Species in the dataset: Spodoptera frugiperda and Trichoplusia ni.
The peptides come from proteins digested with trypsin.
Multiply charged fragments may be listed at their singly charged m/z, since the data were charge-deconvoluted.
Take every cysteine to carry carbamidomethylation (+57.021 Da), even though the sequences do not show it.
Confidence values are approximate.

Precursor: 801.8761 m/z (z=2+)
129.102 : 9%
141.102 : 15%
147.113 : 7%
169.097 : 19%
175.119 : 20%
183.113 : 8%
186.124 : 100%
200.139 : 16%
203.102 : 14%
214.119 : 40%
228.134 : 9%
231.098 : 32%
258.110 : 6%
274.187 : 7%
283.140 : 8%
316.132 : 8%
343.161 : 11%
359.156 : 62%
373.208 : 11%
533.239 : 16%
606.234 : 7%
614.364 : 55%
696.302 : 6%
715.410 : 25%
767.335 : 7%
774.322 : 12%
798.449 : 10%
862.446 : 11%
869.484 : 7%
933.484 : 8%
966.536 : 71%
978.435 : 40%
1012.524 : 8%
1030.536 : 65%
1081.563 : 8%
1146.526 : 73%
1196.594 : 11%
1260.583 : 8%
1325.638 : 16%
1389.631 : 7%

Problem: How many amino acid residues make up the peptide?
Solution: Number of residues: 15.

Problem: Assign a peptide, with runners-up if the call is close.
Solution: {"NVEDDPAM(+15.99)TPGSVVR": "99%"}

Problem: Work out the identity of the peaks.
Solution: a2 at 186.124, y10-CH4SO at 966.536, y10 at 1030.536, y6 at 614.364, b2 at 214.119, y7 at 715.410, y1 at 175.119, int PA at 169.097, y13-CH4SO at 1325.638, int PA-CO at 141.102, y12-CH4SO at 1196.594, b3 at 343.161, y8 at 862.446, y8-CH4SO at 798.449, y11-CH4SO at 1081.563, y12 at 1260.583, int PAM(+15.99) at 316.132, y9 at 933.484, y10-H2O at 1012.524, y13 at 1389.631, y9-CH4SO at 869.484, y2 at 274.187

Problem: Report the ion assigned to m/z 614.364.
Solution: The ion y6 accounts for m/z 614.364: the last 6 residues (PGSVVR), charge 1+.

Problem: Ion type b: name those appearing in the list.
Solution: b2 and b3.

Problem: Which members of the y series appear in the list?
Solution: y1, y2, y6, y7, y8, y9, y10, y12 and y13.